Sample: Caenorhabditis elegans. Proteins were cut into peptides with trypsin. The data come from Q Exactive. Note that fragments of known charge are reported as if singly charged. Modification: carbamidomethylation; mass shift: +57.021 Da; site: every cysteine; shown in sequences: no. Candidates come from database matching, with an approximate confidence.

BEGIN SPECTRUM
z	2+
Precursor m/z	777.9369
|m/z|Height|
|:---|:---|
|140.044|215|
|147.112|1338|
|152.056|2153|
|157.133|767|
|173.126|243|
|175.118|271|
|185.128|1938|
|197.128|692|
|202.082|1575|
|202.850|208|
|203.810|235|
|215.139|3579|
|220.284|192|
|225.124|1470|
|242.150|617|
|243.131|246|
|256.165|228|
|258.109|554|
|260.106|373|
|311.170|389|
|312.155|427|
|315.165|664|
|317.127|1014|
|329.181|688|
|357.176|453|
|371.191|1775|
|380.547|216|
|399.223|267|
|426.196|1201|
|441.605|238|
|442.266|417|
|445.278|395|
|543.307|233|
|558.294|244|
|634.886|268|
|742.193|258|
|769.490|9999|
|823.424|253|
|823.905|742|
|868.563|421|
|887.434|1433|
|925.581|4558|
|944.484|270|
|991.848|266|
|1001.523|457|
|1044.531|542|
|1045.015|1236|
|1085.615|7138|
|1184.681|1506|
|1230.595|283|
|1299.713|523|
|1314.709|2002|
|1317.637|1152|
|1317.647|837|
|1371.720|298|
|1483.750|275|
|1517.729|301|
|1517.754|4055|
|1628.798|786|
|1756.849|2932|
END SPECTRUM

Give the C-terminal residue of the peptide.
Arginine, R.

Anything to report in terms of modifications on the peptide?
No modification to report.

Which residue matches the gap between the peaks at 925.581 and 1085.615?
A gap of 160.034 fits cysteine (C) with carbamidomethylation, residue mass 160.031.

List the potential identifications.
LAADVCGVPTIIVAR
Confidence: almost certain

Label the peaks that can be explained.
157.133 a(2), 175.118 y(1), 185.128 b(2), 197.128 internal VP, 215.139 internal TI, 256.165 b(3), 258.109 internal AAD, 260.106 internal VC, 317.127 internal VCG, 357.176 internal AADV, 371.191 b(4), 543.307 y(10)++, 769.490 y(7), 868.563 y(8), 925.581 y(9), 1085.615 y(10), 1184.681 y(11), 1299.713 y(12)